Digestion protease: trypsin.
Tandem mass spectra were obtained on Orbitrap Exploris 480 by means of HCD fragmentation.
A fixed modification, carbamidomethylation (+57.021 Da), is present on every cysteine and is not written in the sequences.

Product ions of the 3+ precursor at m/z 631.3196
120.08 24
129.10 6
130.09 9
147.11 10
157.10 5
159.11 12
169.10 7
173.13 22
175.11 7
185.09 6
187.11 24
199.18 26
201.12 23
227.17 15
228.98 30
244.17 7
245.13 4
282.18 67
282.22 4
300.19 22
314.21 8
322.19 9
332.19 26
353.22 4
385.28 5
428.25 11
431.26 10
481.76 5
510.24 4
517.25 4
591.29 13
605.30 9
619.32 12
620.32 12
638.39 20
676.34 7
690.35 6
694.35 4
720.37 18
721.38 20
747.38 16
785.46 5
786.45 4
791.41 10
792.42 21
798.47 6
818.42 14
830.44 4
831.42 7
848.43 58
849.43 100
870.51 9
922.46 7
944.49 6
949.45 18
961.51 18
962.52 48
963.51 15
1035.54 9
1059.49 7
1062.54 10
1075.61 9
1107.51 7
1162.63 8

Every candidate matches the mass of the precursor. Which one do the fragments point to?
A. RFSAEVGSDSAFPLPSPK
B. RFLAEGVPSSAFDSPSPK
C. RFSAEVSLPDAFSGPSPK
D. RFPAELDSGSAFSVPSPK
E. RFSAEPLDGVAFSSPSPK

Answer A: RFSAEVGSDSAFPLPSPK.

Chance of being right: 0.90
Assigned peaks:
147.11  y1
244.17  y2
428.25  y4
638.39  y6
785.46  y7
591.29  b5
690.35  b6
747.38  b7
949.45  b9
1107.51  b11
129.10  y1-H2O
130.09  y1-NH3
157.10  y3-H2O++
120.08  imm F
Another precursor seems to contribute: VSLLGATGMVGQK, 2+, precursor 630.85. Ions: b2 187.11, b3 300.19, y3 332.19, y4 431.26, y6 619.32, y7 720.37, y8 791.41, y9 848.43, y10 961.51